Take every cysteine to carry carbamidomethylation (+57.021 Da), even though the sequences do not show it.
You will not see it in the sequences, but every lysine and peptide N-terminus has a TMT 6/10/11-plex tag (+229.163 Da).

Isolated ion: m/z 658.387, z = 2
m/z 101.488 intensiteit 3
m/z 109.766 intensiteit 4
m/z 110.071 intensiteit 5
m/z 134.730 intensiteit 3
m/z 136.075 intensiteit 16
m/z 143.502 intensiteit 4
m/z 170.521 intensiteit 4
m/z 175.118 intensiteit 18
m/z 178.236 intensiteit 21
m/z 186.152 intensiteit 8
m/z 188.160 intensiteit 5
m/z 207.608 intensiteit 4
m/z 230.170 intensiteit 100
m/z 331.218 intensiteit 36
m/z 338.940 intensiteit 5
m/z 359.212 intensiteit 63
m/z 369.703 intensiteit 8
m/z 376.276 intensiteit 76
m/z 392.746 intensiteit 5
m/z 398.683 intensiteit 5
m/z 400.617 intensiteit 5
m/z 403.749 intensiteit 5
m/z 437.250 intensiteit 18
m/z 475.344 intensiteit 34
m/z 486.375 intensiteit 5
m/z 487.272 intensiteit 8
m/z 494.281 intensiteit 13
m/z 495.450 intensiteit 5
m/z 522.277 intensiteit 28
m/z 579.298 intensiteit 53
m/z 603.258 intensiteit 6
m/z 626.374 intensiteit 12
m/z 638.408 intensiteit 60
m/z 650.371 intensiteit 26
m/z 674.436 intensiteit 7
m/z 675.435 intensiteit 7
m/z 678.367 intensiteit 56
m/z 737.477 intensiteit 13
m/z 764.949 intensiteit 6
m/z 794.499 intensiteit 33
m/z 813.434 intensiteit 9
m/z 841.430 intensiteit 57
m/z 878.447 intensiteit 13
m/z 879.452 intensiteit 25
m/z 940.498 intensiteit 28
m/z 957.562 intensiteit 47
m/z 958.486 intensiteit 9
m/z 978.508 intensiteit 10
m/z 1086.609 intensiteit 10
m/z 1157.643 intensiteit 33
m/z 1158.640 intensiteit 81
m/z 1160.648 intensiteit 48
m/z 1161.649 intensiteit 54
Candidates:
  EYGVYVK (almost certain)
Calculated mass: 1314.7589 Da
Matched intensity: 62%
Neutral mass: 1314.759 Da
Cleavage: one end was not made by the enzyme
Order taken from the database: none
Assignments:
- whole tag, 230.170
- y1+, 376.276
- b1+, 359.212
- y3+, 638.408
- b5+, 841.430
- b4+, 678.367
- b3+, 579.298
- y6+, 957.562
- a1+, 331.218
- y2+, 475.344
- y5+, 794.499
- b2+, 522.277
- b6+, 940.498
- a4+, 650.371
- immonium Y, 136.075
- a2+, 494.281
- y4+, 737.477
- a5+, 813.434

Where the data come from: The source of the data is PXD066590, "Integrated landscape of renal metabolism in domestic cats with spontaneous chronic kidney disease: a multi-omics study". organism=Felis catus. The protease here was trypsin. The instrument in this experiment was Orbitrap Fusion Lumos.